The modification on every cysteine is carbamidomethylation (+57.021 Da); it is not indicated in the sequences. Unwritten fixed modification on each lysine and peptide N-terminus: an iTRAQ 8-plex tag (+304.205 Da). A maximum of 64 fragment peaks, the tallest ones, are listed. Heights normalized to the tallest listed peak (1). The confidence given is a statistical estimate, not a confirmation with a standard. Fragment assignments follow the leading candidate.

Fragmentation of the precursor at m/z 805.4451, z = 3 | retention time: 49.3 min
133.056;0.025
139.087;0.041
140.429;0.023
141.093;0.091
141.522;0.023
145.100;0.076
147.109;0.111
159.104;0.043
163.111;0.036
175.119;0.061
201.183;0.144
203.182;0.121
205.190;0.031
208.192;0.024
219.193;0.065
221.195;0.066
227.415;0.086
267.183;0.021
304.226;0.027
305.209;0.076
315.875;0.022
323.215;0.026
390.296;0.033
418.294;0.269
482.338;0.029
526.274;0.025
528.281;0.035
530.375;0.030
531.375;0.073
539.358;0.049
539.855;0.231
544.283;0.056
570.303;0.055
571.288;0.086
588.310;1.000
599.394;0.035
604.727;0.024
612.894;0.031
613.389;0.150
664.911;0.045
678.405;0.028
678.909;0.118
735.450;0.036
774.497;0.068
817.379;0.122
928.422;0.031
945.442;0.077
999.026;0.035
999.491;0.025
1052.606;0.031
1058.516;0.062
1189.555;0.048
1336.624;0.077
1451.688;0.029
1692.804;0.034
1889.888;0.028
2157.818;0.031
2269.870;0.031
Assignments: 588.31 = y6+, 418.29 = b1+, 539.86 = b4++, 613.39 = b5++, 817.38 = y9+, 678.91 = b6++, 945.44 = y10+, 1336.62 = y13+, 305.21 = cleaved tag, 531.38 = b2+, 1058.52 = y11+, 175.12 = y1+, 1189.56 = y12+, 735.45 = b7++, 999.03 = y16++, 390.30 = a1+, 482.34 = b3++
Peptide call: IIKDFMIQGGDPTGTGR
Probability correct: 0.99
Modified residues: only the fixed ones
Calculated mass: 2413.3249 Da
Precursor mass error: -4.7 ppm
Explained intensity: 57%
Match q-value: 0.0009
Observed mass: 2413.313 Da
Order taken from the database: G9-D11, P12-G16

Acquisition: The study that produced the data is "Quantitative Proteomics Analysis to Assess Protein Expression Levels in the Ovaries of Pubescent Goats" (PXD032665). Organism: Capra hircus. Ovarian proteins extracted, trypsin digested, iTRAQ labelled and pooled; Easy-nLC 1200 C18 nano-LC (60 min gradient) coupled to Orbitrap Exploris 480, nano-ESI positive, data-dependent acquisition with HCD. Conditions of this sample: strain: Anhui white goat; material: ovary; itraq mix: prepubertal and pubertal ovaries. The sample was digested using trypsin.